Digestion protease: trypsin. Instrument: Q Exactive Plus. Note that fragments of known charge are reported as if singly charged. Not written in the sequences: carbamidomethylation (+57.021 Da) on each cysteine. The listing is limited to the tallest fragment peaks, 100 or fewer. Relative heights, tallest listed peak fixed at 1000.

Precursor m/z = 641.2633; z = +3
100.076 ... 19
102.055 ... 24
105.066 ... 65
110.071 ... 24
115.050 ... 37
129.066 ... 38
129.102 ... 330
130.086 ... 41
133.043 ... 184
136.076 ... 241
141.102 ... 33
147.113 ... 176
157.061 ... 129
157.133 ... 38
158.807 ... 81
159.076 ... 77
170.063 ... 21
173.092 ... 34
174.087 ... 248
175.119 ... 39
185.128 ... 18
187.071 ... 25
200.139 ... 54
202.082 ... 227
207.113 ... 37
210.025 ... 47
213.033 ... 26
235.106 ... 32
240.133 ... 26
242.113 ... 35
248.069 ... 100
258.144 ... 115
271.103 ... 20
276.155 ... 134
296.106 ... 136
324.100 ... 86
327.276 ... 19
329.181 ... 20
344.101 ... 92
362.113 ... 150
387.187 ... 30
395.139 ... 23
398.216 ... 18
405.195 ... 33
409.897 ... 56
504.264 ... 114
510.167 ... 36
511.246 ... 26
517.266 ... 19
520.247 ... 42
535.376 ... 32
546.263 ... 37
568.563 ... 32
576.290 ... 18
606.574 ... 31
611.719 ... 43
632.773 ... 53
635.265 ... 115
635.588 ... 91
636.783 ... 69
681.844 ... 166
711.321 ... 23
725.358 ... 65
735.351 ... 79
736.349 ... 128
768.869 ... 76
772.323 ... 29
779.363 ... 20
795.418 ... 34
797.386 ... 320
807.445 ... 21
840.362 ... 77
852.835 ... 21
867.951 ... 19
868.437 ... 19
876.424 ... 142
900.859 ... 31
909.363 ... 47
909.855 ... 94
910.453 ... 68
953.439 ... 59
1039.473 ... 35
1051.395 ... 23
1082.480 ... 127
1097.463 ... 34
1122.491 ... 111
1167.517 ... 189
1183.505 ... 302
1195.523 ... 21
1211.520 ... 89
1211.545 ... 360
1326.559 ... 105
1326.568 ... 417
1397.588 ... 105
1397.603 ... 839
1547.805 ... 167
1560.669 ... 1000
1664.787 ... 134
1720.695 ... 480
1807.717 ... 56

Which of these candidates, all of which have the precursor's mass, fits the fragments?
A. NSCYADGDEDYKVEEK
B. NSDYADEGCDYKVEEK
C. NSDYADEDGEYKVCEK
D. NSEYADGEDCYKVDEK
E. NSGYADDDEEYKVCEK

A: NSCYADGDEDYKVEEK. Matched b and y ions stand at 16 for A, 10 for B, 5 for C, 5 for D and 5 for E.

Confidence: very high
Explained peaks:
y1: 147.113
y2: 276.155
y3: 405.195
y4: 504.264
y6: 795.418
y6(2+): 398.216
y7: 910.453
y8(2+): 520.247
y10: 1211.545
y11: 1326.568
y12: 1397.603
y13: 1560.669
y14: 1720.695
y15: 1807.717
b2: 202.082
b3: 362.113
y1-18: 129.102
y1-17: 130.086
y2-18: 258.144
y3-18: 387.187
y8-18(2+): 511.246
y13-17(2+): 772.323
b3-18: 344.101
a2: 174.087
p-18(3+): 635.265
p-17(3+): 635.588
internal AD-28: 159.076
internal AD: 187.071
internal YA-28: 207.113
internal YA: 235.106
internal SC: 248.069
internal CY-28: 296.106
internal CY: 324.100
internal CYA: 395.139
internal CYAD: 510.167
imm. E: 102.055
imm. C(cam): 133.043
imm. Y: 136.076